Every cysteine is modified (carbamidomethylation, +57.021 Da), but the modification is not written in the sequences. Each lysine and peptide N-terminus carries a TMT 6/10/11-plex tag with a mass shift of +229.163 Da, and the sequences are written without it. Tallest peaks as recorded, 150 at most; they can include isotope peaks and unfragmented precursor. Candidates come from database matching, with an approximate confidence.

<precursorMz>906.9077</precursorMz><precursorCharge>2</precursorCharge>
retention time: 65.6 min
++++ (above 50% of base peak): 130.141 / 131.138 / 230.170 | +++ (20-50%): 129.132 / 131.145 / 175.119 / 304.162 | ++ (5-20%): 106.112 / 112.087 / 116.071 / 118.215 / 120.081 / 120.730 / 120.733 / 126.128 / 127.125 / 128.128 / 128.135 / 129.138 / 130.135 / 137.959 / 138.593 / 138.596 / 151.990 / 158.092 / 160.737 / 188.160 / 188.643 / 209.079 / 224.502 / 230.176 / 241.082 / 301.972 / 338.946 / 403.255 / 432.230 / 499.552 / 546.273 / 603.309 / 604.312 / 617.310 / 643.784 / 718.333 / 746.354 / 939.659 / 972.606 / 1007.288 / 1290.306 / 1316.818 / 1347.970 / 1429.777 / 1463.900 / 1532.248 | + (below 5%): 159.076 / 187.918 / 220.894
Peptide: SDNAESFDDAVEER (99%)
Mods: only the fixed ones
Calculated mass: 1811.8013 Da
Mass error: -0.2 ppm
Backbone bonds with an ion: 8 of 13
Residues the ladder does not order: S1-D2, S6-D8, A10-E12
Matched peaks: 112.087 (imm. R-NH3), 120.081 (imm. F), 126.128 (reporter), 127.125 (reporter), 128.128 (reporter), 128.135 (reporter), 129.132 (reporter), 129.138 (reporter), 130.135 (reporter), 130.141 (reporter), 131.138 (reporter), 131.145 (reporter), 158.092 (y1-NH3), 175.119 (y1), 230.170 (whole tag), 304.162 (y2), 432.230 (b2), 546.273 (b3), 603.309 (y5), 604.312 (y5 M+1), 617.310 (b4), 718.333 (y6), 746.354 (b5)

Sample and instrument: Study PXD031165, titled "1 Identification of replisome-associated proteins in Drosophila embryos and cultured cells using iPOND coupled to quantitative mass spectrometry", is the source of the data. Taxon: Drosophila melanogaster. Experimental condition: material: whole embryos; time: 3-5 h after egg laying (post-MZT); extract: iPOND streptavidin pull-down of EdU-labelled nascent chromatin; multiplexed conditions: EdU pulse and thymidine chase replicates. The enzyme used for digestion was trypsin. The experiment used HCD for fragmentation.